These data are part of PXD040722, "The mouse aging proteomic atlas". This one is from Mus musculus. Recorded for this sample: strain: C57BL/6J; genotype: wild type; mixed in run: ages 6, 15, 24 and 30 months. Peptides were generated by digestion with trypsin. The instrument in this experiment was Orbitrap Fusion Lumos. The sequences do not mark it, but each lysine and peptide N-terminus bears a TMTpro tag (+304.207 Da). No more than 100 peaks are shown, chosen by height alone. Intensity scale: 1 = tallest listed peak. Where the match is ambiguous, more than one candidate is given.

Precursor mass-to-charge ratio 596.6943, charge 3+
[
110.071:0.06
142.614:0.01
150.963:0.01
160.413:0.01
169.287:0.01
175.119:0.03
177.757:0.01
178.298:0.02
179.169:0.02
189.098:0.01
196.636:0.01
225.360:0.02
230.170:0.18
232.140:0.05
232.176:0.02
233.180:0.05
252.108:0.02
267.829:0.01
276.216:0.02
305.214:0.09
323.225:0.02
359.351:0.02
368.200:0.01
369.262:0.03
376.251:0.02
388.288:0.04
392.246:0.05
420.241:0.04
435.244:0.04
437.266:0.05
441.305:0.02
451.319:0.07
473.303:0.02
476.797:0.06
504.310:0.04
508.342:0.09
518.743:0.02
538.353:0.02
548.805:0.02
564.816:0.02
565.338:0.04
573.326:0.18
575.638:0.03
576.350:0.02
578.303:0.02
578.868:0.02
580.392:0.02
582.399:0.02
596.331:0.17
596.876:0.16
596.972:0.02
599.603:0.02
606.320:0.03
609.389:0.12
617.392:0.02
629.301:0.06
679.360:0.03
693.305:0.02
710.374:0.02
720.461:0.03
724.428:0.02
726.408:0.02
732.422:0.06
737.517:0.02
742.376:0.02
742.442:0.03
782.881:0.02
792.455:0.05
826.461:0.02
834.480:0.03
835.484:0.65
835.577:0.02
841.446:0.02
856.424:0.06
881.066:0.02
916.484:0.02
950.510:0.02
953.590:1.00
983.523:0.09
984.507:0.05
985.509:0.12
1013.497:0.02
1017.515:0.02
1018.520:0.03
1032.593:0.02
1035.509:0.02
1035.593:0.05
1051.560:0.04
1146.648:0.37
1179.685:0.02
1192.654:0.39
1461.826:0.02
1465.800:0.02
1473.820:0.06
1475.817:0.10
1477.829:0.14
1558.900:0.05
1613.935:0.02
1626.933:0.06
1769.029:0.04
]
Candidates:
1) KTDPETGK (prob. 99%)
Elemental formula: C60[13C]21H137N13[15N]6O24
Matched intensity: 34%
Bond coverage: 6 of 7
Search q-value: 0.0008
Measured neutral mass: 1787.061 Da
Residues whose order the peaks leave open: P4-E5
Fragment ions: 305.214: whole tag | 369.262: b1^2 | 451.319: y1 | 508.342: y2 | 609.389: y3 | 737.517: b1 | 835.484: y5 | 950.510: y6 | 953.590: b3 | 1051.560: y7 | 1179.685: b5